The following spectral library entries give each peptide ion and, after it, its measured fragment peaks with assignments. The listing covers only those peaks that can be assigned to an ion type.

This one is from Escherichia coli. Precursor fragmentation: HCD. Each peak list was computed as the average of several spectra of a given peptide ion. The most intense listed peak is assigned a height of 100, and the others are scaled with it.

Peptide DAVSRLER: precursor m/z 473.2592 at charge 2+
<peaks>
72.082 (54) [Imm-V]
84.045 (5) [Imm-E-H2O]
86.097 (35) [Imm-L/I]
88.040 (3) [a1]
102.056 (4) [Imm-E]
112.087 (10) [Imm-R-NH3]
143.118 (10) [AV-CO internal]
158.093 (5) [y1-NH3]
159.077 (22) [a2]
171.113 (5) [AV internal]
175.121 (47) [y1]
187.072 (25) [b2]
286.143 (6) [b3]
380.229 (4) [y6²⁺]
415.747 (100) [y7²⁺]
464.258 (13) [prec-H2O²⁺]
464.750 (20) [prec-NH3²⁺]
529.273 (4) [b5]
556.322 (3) [y4-NH3]
643.353 (31) [y5-NH3]
771.401 (14) [b7]
</peaks>
Assignment confidence: confident

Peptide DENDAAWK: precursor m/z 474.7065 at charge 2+
<peaks>
84.045 (18) [Imm-E-H2O]
84.081 (25) [Imm-K-NH3]
87.056 (10) [Imm-N]
88.040 (48) [a1]
102.055 (20) [Imm-E]
129.103 (27) [y1-H2O]
130.087 (24) [y1-NH3]
147.113 (44) [y1]
159.092 (26) [Imm-W]
187.072 (3) [DA internal]
217.082 (100) [a2]
227.066 (4) [b2-H2O]
230.077 (9) [ND internal]
245.077 (31) [b2]
258.109 (4) [DAA internal]
258.124 (4) [AW internal]
301.114 (17) [NDA internal]
315.182 (3) [y2-H2O]
316.166 (6) [y2-NH3]
333.192 (48) [y2]
341.109 (5) [b3-H2O]
372.151 (18) [NDAA internal]
404.230 (22) [y3]
590.294 (15) [y5]
687.310 (8) [y6-NH3]
704.337 (31) [y6]
</peaks>
Assignment confidence: confident

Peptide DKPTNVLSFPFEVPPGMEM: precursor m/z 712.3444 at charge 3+
<peaks>
150.059 (59) [y1]
226.120 (15) [b2-H2O]
227.103 (37) [b2-NH3]
244.130 (21) [b2]
252.134 (47) [PPG internal]
261.091 (74) [y2-H2O]
279.101 (12) [y2]
374.171 (37) [PFE internal]
383.175 (38) [PPGM internal]
412.220 (18) [PTNV internal]
415.164 (15) [PGME internal]
512.217 (69) [PPGME internal]
525.306 (12) [PTNVL internal]
564.214 (12) [y5]
655.338 (18) [b6]
661.268 (100) [y6]
768.426 (13) [b7]
837.453 (13) [b8-H2O]
985.511 (12) [b9-NH3]
1002.523 (34) [b9]
1375.692 (11) [b12]
1474.765 (22) [b13]
</peaks>
Assignment confidence: confident

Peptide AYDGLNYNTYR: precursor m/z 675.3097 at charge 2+
<peaks>
136.077 (82) [Imm-Y]
143.118 (6) [GL-CO internal]
171.114 (4) [GL internal]
175.120 (21) [y1]
207.114 (100) [a2]
216.099 (18) [NT internal]
235.109 (25) [b2]
279.099 (13) [YD internal]
286.141 (9) [DGL internal]
336.121 (8) [YDG internal]
338.184 (7) [y2]
350.137 (9) [b3]
400.184 (7) [DGLN internal]
407.158 (6) [b4]
439.233 (8) [y3]
536.251 (4) [y4-NH3]
553.276 (20) [y4]
716.340 (28) [y5]
813.356 (7) [y6-NH3]
830.384 (64) [y6]
943.469 (12) [y7]
983.463 (4) [y8-NH3]
1000.490 (45) [y8]
1097.509 (4) [y9-H2O]
1098.498 (6) [y9-NH3]
1115.519 (62) [y9]
</peaks>
Assignment confidence: confident